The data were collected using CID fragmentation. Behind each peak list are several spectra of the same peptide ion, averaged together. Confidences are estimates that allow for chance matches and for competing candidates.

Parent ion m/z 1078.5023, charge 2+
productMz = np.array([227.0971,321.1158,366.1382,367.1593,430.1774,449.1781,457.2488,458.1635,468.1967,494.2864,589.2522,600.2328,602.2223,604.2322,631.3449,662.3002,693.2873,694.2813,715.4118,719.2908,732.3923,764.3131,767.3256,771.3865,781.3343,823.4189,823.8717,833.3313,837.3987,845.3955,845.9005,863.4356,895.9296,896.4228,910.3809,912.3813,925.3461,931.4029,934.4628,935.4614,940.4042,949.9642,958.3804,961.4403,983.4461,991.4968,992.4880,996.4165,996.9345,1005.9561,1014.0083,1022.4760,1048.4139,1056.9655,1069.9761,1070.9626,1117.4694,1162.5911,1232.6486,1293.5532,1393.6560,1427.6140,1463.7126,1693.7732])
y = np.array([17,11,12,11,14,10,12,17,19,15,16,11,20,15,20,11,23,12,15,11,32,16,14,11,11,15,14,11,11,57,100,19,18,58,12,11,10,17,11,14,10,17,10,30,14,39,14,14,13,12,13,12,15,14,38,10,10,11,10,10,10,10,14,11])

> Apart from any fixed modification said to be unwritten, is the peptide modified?
The answer is yes: carbamidomethylation on C8.

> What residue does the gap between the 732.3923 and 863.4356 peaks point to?
A difference of 131.0433 is observed; it matches methionine (M), residue mass 131.0405.

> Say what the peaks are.
494.2864: y4; 631.3449: y5 +H; 732.3923: y6 +T; 863.4356: y7 +M; 934.4628: y8 +A; 991.4968: y9 +G; 1232.6486: y12 +AAV; 1463.7126: y14 +AC(cam); 845.3955: y16++ +PE; 895.9296: y17++ +T; 961.4403: y18++ +M; 366.1382: b3 +FSM; 693.2873: b6 +TPE; 764.3131: b7 +A; 1293.5532: b13; 449.1781: b4-H2O; 1048.4139: b10-H2O; 996.4165: b19-H2O++; 1069.9761: precursor-NH3++; 458.1635: internal-PEAC(cam); 600.2328: internal-PEAC(cam)AA; 694.2813: b6 M+1; 845.9005: y16++ M+1; 992.4880: y9 M+1; 996.9345: b19-H2O++ M+1

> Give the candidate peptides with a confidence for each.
{"FSMTPEAC(cam)AAVGAMTHSFIK": "very high"}

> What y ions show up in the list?
y4, y5, y6, y7, y8, y9, y12, y14, y16, y17 and y18.

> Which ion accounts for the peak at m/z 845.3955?
m/z 845.3955, ion y16++, the last 16 residues (PEACAAVGAMTHSFIK), charge 2+.

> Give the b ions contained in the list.
b3, b6, b7 and b13.